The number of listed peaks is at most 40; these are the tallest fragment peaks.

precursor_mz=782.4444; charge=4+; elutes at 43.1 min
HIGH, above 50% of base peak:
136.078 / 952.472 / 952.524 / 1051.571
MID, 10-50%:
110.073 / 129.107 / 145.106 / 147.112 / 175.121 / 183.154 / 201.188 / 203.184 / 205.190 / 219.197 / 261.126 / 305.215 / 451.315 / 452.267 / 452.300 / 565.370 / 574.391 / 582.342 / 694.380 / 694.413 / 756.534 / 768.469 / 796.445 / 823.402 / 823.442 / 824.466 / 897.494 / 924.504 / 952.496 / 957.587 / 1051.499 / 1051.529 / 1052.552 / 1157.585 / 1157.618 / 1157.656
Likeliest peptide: [+304.2054]-FLEEEVYPLLK[+304.2054]PYESVMK[+304.2054]
Certainty: 0.99
Mods: an iTRAQ 8-plex tag on the N-terminus, an iTRAQ 8-plex tag on K11 and an iTRAQ 8-plex tag on K18; Elemental formula: C126[13C]21H232N29[15N]3O39S; Monoisotopic mass: 3125.7491 Da; Explained intensity: 40%; Backbone bonds with an ion: 9 of 17; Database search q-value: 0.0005; Protein match: Adenylosuccinate lyase (ADSL, A0ABI8ADP7); Position in protein: 466-483; Protein's organism: Felis catus
Marked peaks: 136.078 is Y immonium, 305.215 is tag ion, 451.315 is y1, 565.370 is b2, 694.413 is b3, 756.534 is PLLK[+304.2054] internal, 768.469 is y4, 823.442 is b4, 897.494 is y5, 924.504 is a5, 952.496 is b5, 1051.571 is b6, 1157.618 is y7

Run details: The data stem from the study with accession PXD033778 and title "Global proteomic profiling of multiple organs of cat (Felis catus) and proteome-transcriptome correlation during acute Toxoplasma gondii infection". Derived from Felis catus. Sample details: time: 7 days post-infection. Proteolytic enzyme: trypsin. The measurements were made on TripleTOF 5600.